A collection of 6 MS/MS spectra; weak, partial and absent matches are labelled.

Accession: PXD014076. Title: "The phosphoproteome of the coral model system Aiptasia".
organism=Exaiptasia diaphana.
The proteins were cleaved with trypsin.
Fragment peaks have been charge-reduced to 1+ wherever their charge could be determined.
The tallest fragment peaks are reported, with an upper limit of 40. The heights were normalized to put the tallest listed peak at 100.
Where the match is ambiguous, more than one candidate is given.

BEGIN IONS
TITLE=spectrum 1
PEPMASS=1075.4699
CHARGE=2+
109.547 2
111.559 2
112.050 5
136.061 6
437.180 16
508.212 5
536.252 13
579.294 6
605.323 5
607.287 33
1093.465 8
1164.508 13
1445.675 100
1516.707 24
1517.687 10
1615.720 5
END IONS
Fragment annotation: y(13) (1445.68) | b(6)-H3PO4 (607.29) | y(14) (1516.71) | b(4)-H3PO4 (437.18) | y(10) (1164.51) | b(5)-H3PO4 (536.25) | y(9) (1093.47) | y(5) (605.32)
Possible sequences:
#1 GFS(ph)YVAPALADEDETTQQK 0.90
Mods: phosphorylation on S3; Chemical formula: C90H137N22O37P; Precursor mass error: -0.0 ppm; Order not fixed by the main ion series: G1-V5, P7-L9, D11-E14, T15-K19

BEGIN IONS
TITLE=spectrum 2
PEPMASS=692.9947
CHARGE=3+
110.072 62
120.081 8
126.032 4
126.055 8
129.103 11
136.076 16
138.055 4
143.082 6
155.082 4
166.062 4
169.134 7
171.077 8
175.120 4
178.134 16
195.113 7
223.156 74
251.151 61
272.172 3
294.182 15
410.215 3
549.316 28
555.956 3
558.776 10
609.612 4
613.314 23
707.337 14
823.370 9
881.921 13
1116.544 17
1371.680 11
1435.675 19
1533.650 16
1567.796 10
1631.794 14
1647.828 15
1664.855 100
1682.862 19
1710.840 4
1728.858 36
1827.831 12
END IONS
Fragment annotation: a(2) (223.16) | immonium H (110.07) | b(2) (251.15) | y(16)-H3PO4 (1728.86) | y(5)-CH4SO (549.32) | y(5) (613.31) | y(13)-H3PO4 (1435.68) | y(13) (1533.65) | internal PPV (294.18) | y(15)-H3PO4 (1631.79) | internal PP (195.11) | y(1) (175.12) | y(16)+++ (609.61) | y(2) (272.17)
Possible sequences:
#1 HLPPVPSNDSRPS(ph)PPM(ox)PR 0.50
#2 HLPPVPS(ph)NDSRPSPPM(ox)PR 0.20
#3 HLPPVPSNDS(ph)RPSPPM(ox)PR 0.20
Same sequence; the site is what is uncertain.

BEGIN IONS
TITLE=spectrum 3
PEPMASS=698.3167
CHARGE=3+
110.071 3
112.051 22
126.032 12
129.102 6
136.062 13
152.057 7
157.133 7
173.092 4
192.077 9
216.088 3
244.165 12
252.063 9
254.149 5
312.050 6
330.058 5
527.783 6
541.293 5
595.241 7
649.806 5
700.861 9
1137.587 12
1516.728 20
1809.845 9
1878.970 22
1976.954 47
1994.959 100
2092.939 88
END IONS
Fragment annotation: parent (2092.94) | y(2) (244.17) | b(11) (1137.59) | b(14)-H3PO4++ (700.86) | y(5) (595.24) | y(1)-H2O (129.10) | b(3)-H2O (254.15) | b(2) (173.09) | immonium H (110.07)
Possible sequences:
#1 ATVTIKEEAHGPPS(ph)PSS(ph)PK 0.45
#2 ATVTIKEEAHGPPS(ph)PS(ph)SPK 0.10
Same sequence; the site is what is uncertain.

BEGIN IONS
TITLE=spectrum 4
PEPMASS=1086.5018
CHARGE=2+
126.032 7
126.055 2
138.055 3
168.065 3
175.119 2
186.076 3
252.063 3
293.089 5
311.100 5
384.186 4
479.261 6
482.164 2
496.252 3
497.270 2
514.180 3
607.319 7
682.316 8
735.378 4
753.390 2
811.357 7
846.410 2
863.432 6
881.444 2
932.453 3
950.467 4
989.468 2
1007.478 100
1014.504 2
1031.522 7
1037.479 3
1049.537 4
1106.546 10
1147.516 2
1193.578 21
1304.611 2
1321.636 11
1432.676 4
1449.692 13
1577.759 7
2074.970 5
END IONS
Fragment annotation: y(9) (1007.48) | y(11) (1193.58) | y(13) (1449.69) | y(12) (1321.64) | y(10) (1106.55) | y(6) (682.32) | y(7) (811.36) | y(14) (1577.76) | y(13)-NH3 (1432.68) | b(4)-H3PO4 (384.19) | y(4) (496.25) | y(9)-H2O (989.47) | b(8)-H3PO4 (881.44) | y(12)-NH3 (1304.61) | b(5)-H3PO4 (497.27) | b(4) (482.16) | b(10)-H2O (1147.52) | b(7)-H3PO4 (753.39) | y(1) (175.12)
Possible sequences:
#1 TS(ph)VNLQQQSVPVEGESYAR 0.70
#2 T(ph)SVNLQQQSVPVEGESYAR 0.30
Same sequence; the site is what is uncertain.

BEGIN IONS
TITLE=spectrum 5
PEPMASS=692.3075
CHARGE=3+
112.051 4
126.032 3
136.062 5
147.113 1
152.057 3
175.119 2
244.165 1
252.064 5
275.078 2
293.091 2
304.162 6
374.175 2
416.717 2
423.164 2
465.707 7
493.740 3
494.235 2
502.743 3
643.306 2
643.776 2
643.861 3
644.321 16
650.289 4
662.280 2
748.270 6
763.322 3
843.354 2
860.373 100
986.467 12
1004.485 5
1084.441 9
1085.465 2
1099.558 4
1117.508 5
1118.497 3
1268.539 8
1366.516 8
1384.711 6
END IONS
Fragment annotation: y(7) (860.37) | b(10)-H2O (1084.44) | b(6) (748.27) | y(2) (304.16) | y(10) (1117.51) | b(10)-H3PO4 (1004.49) | b(6)-H3PO4 (650.29) | y(6) (763.32) | b(10)-H3PO4++ (502.74) | b(7)++ (423.16) | b(7)-H3PO4++ (374.18) | y(7)-NH3 (843.35) | y(1) (175.12) | y(5) (662.28)
Possible sequences:
#1 IS(ph)DHTNPLGSLPTENDER 0.65
#2 ISDHT(ph)NPLGSLPTENDER 0.30
Same sequence; the site is what is uncertain.

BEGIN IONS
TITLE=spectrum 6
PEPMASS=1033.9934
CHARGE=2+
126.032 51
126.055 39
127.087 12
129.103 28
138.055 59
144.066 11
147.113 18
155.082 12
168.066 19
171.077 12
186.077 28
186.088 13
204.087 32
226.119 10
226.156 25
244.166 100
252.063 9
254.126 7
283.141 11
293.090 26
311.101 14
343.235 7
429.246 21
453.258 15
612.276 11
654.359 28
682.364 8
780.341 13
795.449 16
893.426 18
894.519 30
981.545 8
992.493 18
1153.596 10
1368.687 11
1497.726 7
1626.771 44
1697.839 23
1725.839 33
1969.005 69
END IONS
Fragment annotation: y(2) (244.17) | b(16)-H3PO4 (1626.77) | b(17)-H3PO4 (1725.84) | b(9)-H3PO4 (894.52) | y(1)-H2O (129.10) | y(2)-H2O (226.16) | b(8) (893.43) | b(9) (992.49) | y(1) (147.11) | b(8)-H3PO4 (795.45) | b(4)-H3PO4 (453.26) | b(7) (780.34) | b(14)-H3PO4 (1368.69) | b(12)-H3PO4 (1153.60) | b(7)-H3PO4 (682.36) | b(10)-H3PO4 (981.55) | y(3) (343.24) | b(15)-H3PO4 (1497.73) | b(2)-NH3 (254.13)
Possible sequences:
#1 NRLS(ph)SAALVSGDNTEEVPK 0.75
#2 NRLSS(ph)AALVSGDNTEEVPK 0.20
Same sequence; the site is what is uncertain.